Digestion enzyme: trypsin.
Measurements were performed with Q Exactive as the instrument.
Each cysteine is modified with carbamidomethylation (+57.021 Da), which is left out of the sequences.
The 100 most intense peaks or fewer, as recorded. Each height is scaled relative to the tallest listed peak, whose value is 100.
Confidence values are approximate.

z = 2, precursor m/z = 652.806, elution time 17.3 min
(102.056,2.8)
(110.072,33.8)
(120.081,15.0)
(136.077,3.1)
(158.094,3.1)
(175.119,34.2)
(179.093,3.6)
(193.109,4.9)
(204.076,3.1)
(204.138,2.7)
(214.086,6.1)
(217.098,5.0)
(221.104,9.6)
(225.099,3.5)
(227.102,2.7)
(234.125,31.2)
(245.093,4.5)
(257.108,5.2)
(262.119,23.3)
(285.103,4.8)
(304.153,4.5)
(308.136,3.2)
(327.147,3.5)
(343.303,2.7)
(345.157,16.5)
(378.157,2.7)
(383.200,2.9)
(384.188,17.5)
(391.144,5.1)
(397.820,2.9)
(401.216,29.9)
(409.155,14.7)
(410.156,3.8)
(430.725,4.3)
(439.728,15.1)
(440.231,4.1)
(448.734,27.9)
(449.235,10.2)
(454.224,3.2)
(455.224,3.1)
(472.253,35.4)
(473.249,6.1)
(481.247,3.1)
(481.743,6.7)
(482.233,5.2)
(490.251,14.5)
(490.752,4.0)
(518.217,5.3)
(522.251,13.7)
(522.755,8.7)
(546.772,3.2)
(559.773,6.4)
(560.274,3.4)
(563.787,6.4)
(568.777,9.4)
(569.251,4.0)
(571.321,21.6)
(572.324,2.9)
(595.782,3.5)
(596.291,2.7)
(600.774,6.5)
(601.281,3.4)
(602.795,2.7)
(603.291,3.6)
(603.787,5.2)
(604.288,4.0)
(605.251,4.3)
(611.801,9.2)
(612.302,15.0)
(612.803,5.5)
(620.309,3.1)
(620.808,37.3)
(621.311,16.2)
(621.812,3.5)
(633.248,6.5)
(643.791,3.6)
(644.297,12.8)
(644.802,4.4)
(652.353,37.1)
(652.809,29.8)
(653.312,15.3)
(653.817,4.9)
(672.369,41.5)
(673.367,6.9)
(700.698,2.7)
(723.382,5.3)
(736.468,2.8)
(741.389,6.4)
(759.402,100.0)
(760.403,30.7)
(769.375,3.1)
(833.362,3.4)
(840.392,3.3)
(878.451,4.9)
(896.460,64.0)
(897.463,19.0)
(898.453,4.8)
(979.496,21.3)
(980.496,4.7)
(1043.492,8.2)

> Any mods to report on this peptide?
The answer is yes: oxidation on M3.

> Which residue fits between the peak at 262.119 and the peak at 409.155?
The interval measures 147.036 and matches methionine (M) with oxidation, residue mass 147.035.

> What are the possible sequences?
NFM[+15.9949]HSTVAPER (prob. 99%)

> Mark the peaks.
102.056 → imm. E
110.072 → imm. H
120.081 → imm. F
158.094 → y1-NH3
175.119 → y1
225.099 → internal HS
227.102 → internal PE
234.125 → a2
245.093 → b2-NH3
257.108 → internal M[+15.9949]H-CO
262.119 → b2
285.103 → internal M[+15.9949]H
345.157 → b3-CH4SO
383.200 → y3-H2O
384.188 → y3-NH3
391.144 → b3-H2O
401.216 → y3
409.155 → b3
410.156 → b3 13C
439.728 → y8-H2O(2+)
440.231 → y8-H2O(2+) 13C
448.734 → y8(2+)
449.235 → y8(2+) 13C
472.253 → y4
490.251 → y9-CH4SO(2+)
490.752 → y9-CH4SO(2+) 13C
522.251 → y9(2+)
522.755 → y9(2+) 13C
563.787 → y10-CH4SO(2+)
569.251 → b5-CH4SO
571.321 → y5
572.324 → y5 13C
595.782 → y10(2+)
605.251 → a5
620.808 → precursor-CH4SO(2+)
621.311 → precursor-CH4SO(2+) 13C
621.812 → precursor-CH4SO(2+) 13C2
633.248 → b5
644.297 → precursor-NH3(2+)
644.802 → precursor-NH3(2+) 13C
652.809 → precursor(2+)
653.312 → precursor(2+) 13C
653.817 → precursor(2+) 13C2
672.369 → y6
673.367 → y6 13C
741.389 → y7-H2O
759.402 → y7
760.403 → y7 13C
833.362 → b7
878.451 → y8-H2O
896.460 → y8
897.463 → y8 13C
979.496 → y9-CH4SO
980.496 → y9-CH4SO 13C
1043.492 → y9

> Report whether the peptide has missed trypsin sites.
Missed cleavages: none.

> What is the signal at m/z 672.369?
At m/z 672.369 the ion is y6, which denotes the last 6 residues (TVAPER), charge 1+.